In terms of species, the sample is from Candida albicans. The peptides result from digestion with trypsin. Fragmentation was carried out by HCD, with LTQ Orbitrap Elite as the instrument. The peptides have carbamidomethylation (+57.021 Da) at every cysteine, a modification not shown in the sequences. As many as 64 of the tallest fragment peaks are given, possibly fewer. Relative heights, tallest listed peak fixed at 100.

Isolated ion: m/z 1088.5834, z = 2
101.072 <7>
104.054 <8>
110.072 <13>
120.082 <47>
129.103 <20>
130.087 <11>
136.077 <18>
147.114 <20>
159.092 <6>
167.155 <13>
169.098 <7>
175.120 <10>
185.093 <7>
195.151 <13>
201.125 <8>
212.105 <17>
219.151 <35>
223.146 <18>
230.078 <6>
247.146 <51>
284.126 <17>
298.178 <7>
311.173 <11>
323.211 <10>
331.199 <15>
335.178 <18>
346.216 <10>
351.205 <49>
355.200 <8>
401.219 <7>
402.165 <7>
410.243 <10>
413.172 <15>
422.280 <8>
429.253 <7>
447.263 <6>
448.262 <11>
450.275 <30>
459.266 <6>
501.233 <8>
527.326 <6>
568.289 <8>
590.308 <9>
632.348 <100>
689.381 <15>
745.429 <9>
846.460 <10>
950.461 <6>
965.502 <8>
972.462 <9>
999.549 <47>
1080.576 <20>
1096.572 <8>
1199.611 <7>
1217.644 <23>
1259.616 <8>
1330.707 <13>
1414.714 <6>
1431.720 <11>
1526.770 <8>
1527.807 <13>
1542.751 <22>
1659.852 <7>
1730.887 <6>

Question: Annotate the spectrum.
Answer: 147.114 (y1 +K); 335.178 (y3 +GM); 448.262 (y4 +L); 745.429 (y7 +IPS); 846.460 (y8 +T); 1080.576 (y10 +SF); 1217.644 (y11 +H); 1330.707 (y12 +I); 965.502 (y18 2+); 247.146 (b2 +FV); 346.216 (b3 +V); 447.263 (b4 +T); 632.348 (b6 +AN); 1096.572 (b10); 1431.720 (b13 +SFT); 129.103 (y1-H2O); 130.087 (y1-NH3); 1199.611 (y11-H2O); 429.253 (b4-H2O); 1414.714 (b13-NH3); 1526.770 (b14-H2O); 1527.807 (b14-NH3); 219.151 (a2); 185.093 (internal-PS); 201.125 (internal-VT); 230.078 (internal-ND); 298.178 (internal-IPS); 355.200 (internal-PSLG); 402.165 (internal-TAND); 459.266 (internal-FTIP); 104.054 (imm(M)); 110.072 (imm(H)); 120.082 (imm(F))

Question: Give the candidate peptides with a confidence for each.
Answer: FVVTANDVIHSFTIPSLGMK (confident)

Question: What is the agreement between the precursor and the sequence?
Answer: The expected m/z is 1088.5772, making the error +5.7 ppm.

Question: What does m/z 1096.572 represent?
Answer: m/z 1096.572: b10, the first 10 residues (FVVTANDVIH), charge 1+.

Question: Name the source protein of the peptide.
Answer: Cytochrome c oxidase subunit 2 (COX2, Q9B8D8), residues 166 to 185.

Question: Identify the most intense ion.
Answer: Assignment for m/z 632.348: b6, i.e. the first 6 residues (FVVTAN), charge 1+.